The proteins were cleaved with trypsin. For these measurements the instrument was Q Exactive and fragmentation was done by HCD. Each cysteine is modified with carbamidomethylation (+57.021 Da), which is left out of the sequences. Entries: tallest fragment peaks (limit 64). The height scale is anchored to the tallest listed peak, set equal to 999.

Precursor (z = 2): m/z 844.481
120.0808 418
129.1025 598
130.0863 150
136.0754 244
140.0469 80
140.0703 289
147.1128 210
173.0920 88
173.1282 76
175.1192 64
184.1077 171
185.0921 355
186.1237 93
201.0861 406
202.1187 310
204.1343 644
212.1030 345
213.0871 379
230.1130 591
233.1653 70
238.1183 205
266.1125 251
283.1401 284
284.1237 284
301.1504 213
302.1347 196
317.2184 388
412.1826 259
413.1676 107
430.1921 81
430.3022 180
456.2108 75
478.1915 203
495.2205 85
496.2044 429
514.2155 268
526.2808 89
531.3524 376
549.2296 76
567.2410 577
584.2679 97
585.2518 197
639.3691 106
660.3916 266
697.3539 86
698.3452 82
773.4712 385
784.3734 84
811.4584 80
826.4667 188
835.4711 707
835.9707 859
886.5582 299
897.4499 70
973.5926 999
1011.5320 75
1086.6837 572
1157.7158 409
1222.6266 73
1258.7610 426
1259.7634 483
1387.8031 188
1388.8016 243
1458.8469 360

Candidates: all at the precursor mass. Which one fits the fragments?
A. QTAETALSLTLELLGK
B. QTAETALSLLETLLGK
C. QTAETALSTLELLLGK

Answer: B
How many b and y ions match? 15 for A, 17 for B and 14 for C.

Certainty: 99%
Annotated peaks:
147.1128 y1
204.1343 y2
317.2184 y3
430.3022 y4
531.3524 y5
660.3916 y6
773.4712 y7
886.5582 y8
973.5926 y9
1086.6837 y10
1157.7158 y11
1258.7610 y12
1387.8031 y13
1458.8469 y14
230.1130 b2
301.1504 b3
430.1921 b4
129.1025 y1-H2O
130.0863 y1-NH3
186.1237 y2-H2O
212.1030 b2-H2O
213.0871 b2-NH3
283.1401 b3-H2O
284.1237 b3-NH3
412.1826 b4-H2O
413.1676 b4-NH3
514.2155 b5-NH3
584.2679 b6-H2O
585.2518 b6-NH3
697.3539 b7-H2O
1011.5320 b10-NH3
202.1187 a2
835.4711 precursor-H2O²⁺
835.9707 precursor-NH3²⁺
173.0920 int(TA)
201.0861 int(AE)
302.1347 int(TAE)
1259.7634 y12 iso1
1388.8016 y13 iso1